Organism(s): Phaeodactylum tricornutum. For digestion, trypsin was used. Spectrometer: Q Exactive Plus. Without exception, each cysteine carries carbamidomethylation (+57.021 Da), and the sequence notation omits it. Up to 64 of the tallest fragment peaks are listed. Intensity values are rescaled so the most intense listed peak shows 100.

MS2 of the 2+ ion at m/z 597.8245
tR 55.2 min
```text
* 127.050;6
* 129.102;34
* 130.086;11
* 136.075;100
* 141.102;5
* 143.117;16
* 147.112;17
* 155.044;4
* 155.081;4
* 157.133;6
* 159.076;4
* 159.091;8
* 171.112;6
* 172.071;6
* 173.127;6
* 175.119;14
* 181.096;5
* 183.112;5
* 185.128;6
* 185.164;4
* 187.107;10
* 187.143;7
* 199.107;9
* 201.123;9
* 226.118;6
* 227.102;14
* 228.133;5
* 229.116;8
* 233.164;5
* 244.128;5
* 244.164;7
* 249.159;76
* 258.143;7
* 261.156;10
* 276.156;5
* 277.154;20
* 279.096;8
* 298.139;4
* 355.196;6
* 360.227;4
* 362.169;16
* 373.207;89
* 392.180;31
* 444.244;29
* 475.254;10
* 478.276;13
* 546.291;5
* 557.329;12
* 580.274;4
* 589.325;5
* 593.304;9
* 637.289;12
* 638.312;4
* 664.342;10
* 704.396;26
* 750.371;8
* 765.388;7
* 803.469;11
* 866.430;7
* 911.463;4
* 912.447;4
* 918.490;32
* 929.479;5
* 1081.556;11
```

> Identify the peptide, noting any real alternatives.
{"LYDVFLAPEK": "99%"}

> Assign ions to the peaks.
129.102	y(1)-H2O
130.086	y(1)-NH3
136.075	immonium Y
147.112	y(1)
157.133	LA-CO internal
185.128	LA internal
199.107	PE-CO internal
227.102	PE internal
249.159	a(2)
258.143	y(2)-H2O
276.156	y(2)
277.154	b(2)
279.096	YD internal
298.139	APE internal
355.196	y(3)-H2O
360.227	VFL internal
362.169	DVF internal
373.207	y(3)
392.180	b(3)
444.244	y(4)
475.254	DVFL internal
557.329	y(5)
638.312	b(5)
704.396	y(6)
803.469	y(7)
918.490	y(8)
1081.556	y(9)
Looks chimeric with: GNPTVEVEVTTADGVFR/3 at m/z 597.64, with b(2) 172.071, y(1) 175.119, y(4) 478.276, y(5) 593.304, y(6) 664.342, y(7) 765.388, y(8) 866.430